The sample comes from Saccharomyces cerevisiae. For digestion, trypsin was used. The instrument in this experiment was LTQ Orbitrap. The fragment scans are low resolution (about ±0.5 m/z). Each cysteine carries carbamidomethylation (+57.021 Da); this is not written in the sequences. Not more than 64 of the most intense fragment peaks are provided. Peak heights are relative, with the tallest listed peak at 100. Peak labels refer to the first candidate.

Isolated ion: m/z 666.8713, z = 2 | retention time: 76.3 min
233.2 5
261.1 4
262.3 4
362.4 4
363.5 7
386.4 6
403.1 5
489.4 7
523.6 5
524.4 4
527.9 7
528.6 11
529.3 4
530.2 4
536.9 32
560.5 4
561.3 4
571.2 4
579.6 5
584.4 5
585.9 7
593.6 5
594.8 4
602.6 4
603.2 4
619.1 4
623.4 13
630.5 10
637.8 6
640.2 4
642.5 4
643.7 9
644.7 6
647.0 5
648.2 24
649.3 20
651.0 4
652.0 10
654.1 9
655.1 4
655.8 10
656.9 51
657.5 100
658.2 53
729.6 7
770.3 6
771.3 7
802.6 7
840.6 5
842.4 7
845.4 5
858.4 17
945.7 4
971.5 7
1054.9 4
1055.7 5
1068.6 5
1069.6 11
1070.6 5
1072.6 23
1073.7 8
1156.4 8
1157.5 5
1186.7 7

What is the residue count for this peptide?
11 residues long.

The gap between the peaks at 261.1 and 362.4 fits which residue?
Taking the difference yields 101.3, in agreement with threonine (T), residue mass 101.0.

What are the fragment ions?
{"233.2": "a2", "261.1": "b2", "362.4": "b3", "536.9": "y9++", "657.5": "precursor-H2O++", "858.4": "y7", "971.5": "y8", "1072.6": "y9", "1073.7": "y9 isotope", "1186.7": "b10"}

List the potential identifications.
FITLENFLAHK
Estimated confidence: probable

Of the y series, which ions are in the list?
y7, y8 and y9.

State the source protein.
U3 small nucleolar RNA-associated protein 22 (UTP22, P53254), residues 555 to 565.

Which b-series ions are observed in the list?
b2, b3 and b10.